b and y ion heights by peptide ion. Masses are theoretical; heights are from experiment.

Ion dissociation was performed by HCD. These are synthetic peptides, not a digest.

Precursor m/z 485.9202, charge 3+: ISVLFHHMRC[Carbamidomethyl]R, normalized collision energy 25
mz[175.119]=3.9 "y1"
mz[201.123]=9.4 "b2"
mz[300.192]=2.5 "b3"
mz[311.649]=0.9 "y4++"
mz[380.179]=1.7 "y5++"
mz[448.708]=7.5 "y6++"
mz[522.242]=20.5 "y7++"
mz[578.784]=37.2 "y8++"
mz[628.319]=52.3 "y9++"
mz[671.835]=100.0 "y10++"

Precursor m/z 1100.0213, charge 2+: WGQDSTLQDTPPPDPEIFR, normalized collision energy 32
mz[175.119]=4.0 "y1"
mz[322.187]=3.3 "y2"
mz[372.167]=4.1 "b3"
mz[435.271]=4.9 "y3"
mz[487.194]=6.4 "b4"
mz[534.280]=1.7 "y9++"
mz[574.226]=1.1 "b5"
mz[661.367]=100.0 "y5"
mz[675.273]=1.1 "b6"
mz[776.394]=1.5 "y6"
mz[788.357]=2.9 "b7"
mz[873.446]=4.9 "y7"
mz[916.416]=2.5 "b8"
mz[970.499]=18.8 "y8"
mz[1031.443]=3.2 "b9"
mz[1067.552]=68.3 "y9"
mz[1132.491]=3.3 "b10"
mz[1168.600]=15.3 "y10"
mz[1229.543]=0.8 "b11"
mz[1283.627]=10.8 "y11"
mz[1411.685]=9.8 "y12"
mz[1524.769]=5.2 "y13"
mz[1538.676]=0.5 "b14"
mz[1625.817]=3.3 "y14"
mz[1712.849]=1.5 "y15"
mz[1827.876]=1.0 "y16"

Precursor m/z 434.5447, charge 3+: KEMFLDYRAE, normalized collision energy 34
mz[148.060]=34.7 "y1"
mz[219.098]=5.4 "y2"
mz[258.145]=25.4 "b2"
mz[269.635]=2.4 "y4++"
mz[327.148]=0.7 "y5++"
mz[375.199]=20.9 "y3"
mz[389.185]=23.9 "b3"
mz[536.254]=59.2 "b4"
mz[538.262]=100.0 "y4"
mz[649.338]=4.2 "b5"
mz[653.289]=97.2 "y5"
mz[764.365]=1.6 "b6"
mz[766.373]=5.3 "y6"

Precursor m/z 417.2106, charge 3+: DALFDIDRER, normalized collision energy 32
mz[175.119]=25.2 "y1"
mz[187.071]=21.8 "b2"
mz[230.635]=30.0 "y3++"
mz[288.148]=2.6 "y4++"
mz[300.155]=1.3 "b3"
mz[304.162]=4.4 "y2"
mz[344.690]=61.7 "y5++"
mz[402.204]=26.5 "y6++"
mz[460.263]=4.8 "y3"
mz[475.738]=100.0 "y7++"
mz[532.280]=70.5 "y8++"
mz[567.799]=4.7 "y9++"
mz[575.290]=1.0 "y4"
mz[688.374]=1.5 "y5"
mz[803.401]=2.7 "y6"
mz[950.469]=1.0 "y7"

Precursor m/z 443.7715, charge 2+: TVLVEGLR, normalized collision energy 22
mz[175.119]=1.8 "y1"
mz[201.123]=53.6 "b2"
mz[288.203]=0.9 "y2"
mz[314.207]=14.4 "b3"
mz[343.713]=14.2 "y6++"
mz[345.224]=7.0 "y3"
mz[393.248]=2.1 "y7++"
mz[413.276]=3.7 "b4"
mz[474.267]=23.0 "y4"
mz[542.318]=2.0 "b5"
mz[573.336]=31.0 "y5"
mz[686.420]=100.0 "y6"

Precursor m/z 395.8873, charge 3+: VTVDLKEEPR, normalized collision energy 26
mz[175.119]=2.2 "y1"
mz[201.123]=27.0 "b2"
mz[272.172]=47.3 "y2"
mz[329.680]=12.4 "y5++"
mz[386.222]=38.0 "y6++"
mz[401.214]=5.9 "y3"
mz[415.219]=1.9 "b4"
mz[443.735]=35.6 "y7++"
mz[493.269]=51.3 "y8++"
mz[530.257]=43.4 "y4"
mz[543.793]=100.0 "y9++"
mz[658.352]=24.4 "y5"
mz[771.436]=13.3 "y6"
mz[886.463]=28.3 "y7"

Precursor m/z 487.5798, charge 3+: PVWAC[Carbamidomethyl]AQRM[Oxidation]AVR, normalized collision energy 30
mz[175.119]=7.2 "y1"
mz[197.128]=18.7 "b2"
mz[345.224]=0.8 "y3"
mz[383.208]=1.7 "b3"
mz[388.713]=0.5 "y6++"
mz[424.232]=1.3 "y7++"
mz[454.245]=1.5 "b4"
mz[492.260]=0.7 "y4"
mz[504.247]=5.6 "y8++"
mz[539.766]=19.0 "y9++"
mz[594.276]=0.7 "b10++"
mz[632.806]=100.0 "y10++"
mz[682.340]=26.6 "y11++"

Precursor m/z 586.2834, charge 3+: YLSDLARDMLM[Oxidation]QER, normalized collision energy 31
mz[175.119]=6.4 "y1"
mz[277.155]=10.2 "b2"
mz[410.222]=0.7 "b7++"
mz[432.220]=0.9 "y3"
mz[583.276]=7.3 "y9++"
mz[639.818]=14.8 "y10++"
mz[697.332]=8.6 "y11++"
mz[740.848]=100.0 "y12++"
mz[797.390]=17.5 "y13++"
mz[823.380]=1.2 "y6"
mz[938.407]=1.2 "y7"

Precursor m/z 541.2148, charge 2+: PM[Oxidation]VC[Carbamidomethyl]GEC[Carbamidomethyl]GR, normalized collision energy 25
mz[175.119]=6.8 "y1"
mz[232.140]=5.8 "y2"
mz[245.095]=78.0 "b2"
mz[344.164]=21.5 "b3"
mz[392.171]=6.3 "y3"
mz[492.688]=22.2 "y8++"
mz[504.194]=9.0 "b4"
mz[578.235]=36.1 "y5"
mz[738.266]=47.3 "y6"
mz[837.334]=100.0 "y7"
mz[984.370]=19.7 "y8"